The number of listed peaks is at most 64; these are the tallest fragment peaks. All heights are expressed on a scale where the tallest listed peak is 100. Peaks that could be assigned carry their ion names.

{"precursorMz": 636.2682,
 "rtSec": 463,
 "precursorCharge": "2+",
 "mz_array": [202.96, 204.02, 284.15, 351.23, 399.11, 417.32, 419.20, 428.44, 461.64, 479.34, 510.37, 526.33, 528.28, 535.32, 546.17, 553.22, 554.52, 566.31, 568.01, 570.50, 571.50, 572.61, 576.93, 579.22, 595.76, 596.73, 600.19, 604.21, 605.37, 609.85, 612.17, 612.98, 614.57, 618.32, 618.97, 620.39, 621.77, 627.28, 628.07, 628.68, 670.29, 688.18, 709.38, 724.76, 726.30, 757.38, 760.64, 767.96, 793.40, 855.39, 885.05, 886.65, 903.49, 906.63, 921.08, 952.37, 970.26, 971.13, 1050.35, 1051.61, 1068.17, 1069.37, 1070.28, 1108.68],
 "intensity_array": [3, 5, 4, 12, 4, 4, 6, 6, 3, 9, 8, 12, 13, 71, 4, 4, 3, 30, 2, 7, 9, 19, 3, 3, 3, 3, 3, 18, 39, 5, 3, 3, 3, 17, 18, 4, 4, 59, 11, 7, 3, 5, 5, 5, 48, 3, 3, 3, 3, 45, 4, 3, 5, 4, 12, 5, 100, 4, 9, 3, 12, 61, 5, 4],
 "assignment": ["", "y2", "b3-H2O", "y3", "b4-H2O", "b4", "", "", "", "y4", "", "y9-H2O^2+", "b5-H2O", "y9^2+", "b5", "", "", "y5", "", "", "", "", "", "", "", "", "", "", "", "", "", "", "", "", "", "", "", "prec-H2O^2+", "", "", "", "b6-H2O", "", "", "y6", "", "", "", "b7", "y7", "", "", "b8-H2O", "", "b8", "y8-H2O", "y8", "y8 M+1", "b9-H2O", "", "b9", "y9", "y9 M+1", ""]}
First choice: TTVDEC(+57.02)SQM(+15.99)GK
Confidence: firm
Theoretical neutral mass: 1270.5170 Da; Mass error: +3.8 ppm; Intensity explained: 68%; Backbone bonds with an ion: 8 of 10; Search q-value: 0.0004; Source protein: Tm-1-like ATP-binding domain-containing protein (ACWI_08340, A0A1F2PK02); Location: 311-321; Order taken from the database: G10-K11

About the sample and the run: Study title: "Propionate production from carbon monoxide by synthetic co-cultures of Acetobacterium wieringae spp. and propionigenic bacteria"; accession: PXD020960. Species in the dataset: Acetobacterium wieringae and Anaerotignum neopropionicum DSM 3847. Recorded for this sample: strain: Acetobacterium wieringae strain JM + Anaerotignum neopropionicum DSM 3847; material: cell pellet; treatment: carbon monoxide with 20 mM acetate; medium: basal medium with 1 mM formate, 0.1 g/L yeast extract, 20 mM acetate, CO/N2/CO2 (50:30:20) headspace; time: day 4; extract: SDS lysate, in-gel trypsin digest; fraction: gel slice 2. Protease used: trypsin. Spectra were recorded on LTQ Orbitrap using CID fragmentation. Fragments were measured at unit resolution, so match them within 0.5 m/z.